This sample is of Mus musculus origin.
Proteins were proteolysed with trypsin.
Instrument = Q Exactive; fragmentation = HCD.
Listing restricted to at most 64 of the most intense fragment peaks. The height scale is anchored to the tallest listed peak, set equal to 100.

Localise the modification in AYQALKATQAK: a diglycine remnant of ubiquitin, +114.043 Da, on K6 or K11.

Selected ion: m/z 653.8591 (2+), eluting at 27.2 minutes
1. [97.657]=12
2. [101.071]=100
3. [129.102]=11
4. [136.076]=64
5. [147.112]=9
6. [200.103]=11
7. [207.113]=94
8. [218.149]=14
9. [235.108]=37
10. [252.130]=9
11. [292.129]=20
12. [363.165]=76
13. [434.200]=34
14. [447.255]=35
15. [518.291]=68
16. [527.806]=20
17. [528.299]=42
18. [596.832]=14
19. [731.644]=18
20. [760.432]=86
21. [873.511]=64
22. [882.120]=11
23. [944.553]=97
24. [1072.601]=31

The ions y(2) at 218.149, y(4) at 447.255 and y(5) at 518.291 fit K6 and not K11. Site: K6. Peptide: AYQALK[GG]ATQAK.

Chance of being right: 0.99
Explained peaks:
* 101.071 = Q immonium
* 129.102 = y(1)-H2O
* 136.076 = Y immonium
* 147.112 = y(1)
* 200.103 = QA internal
* 207.113 = a(2)
* 218.149 = y(2)
* 235.108 = b(2)
* 292.129 = YQ internal
* 363.165 = b(3)
* 434.200 = b(4)
* 447.255 = y(4)
* 518.291 = y(5)
* 527.806 = y(9)-H2O²⁺
* 528.299 = y(9)-NH3²⁺
* 760.432 = y(6)
* 873.511 = y(7)
* 944.553 = y(8)
* 1072.601 = y(9)